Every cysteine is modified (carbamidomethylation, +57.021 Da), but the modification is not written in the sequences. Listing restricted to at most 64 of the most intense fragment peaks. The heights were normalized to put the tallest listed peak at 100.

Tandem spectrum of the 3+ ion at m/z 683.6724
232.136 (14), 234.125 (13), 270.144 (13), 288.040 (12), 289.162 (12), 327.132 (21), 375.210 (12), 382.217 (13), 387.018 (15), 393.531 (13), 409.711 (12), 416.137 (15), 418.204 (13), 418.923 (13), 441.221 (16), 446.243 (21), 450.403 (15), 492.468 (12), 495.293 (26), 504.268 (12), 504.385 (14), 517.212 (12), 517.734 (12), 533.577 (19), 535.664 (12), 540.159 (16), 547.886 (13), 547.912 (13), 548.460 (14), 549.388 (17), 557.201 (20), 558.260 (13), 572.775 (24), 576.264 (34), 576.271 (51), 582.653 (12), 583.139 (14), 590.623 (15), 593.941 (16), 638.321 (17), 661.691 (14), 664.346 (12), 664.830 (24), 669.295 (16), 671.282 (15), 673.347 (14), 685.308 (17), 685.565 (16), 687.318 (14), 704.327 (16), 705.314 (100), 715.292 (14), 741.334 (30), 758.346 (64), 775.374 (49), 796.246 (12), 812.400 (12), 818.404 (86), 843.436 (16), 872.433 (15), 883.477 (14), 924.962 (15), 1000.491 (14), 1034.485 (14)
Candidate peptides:
#1 SNQNFLALQSQLEGTENR, 90%
PTMs: none | Chemical formula: C85H137N27O32 | Calculated mass: 2047.9923 Da | Source protein: LemA protein (CCNA_03568, A0A0H3CDF3) | Residues: 132-149 | Protein's organism: Caulobacter vibrioides
Peak labels: y2 289.162 | y7++ 409.711 | y3 418.204 | y5-H2O 558.260 | y10-NH3++ 572.775 | y5 576.271 | y12-H2O++ 664.346 | y12-NH3++ 664.830 | y12++ 673.347 | b6-NH3 687.318 | b6 704.327 | y6 705.314 | b7-NH3 758.346 | b7 775.374 | y7 818.404

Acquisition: Biological source: Caulobacter vibrioides NA1000. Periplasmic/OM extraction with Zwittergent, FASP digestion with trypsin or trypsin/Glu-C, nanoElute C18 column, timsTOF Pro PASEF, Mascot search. The sample: strain: NA1000; medium: PYE. Proteins were proteolysed with trypsin. Instrument = timsTOF Pro.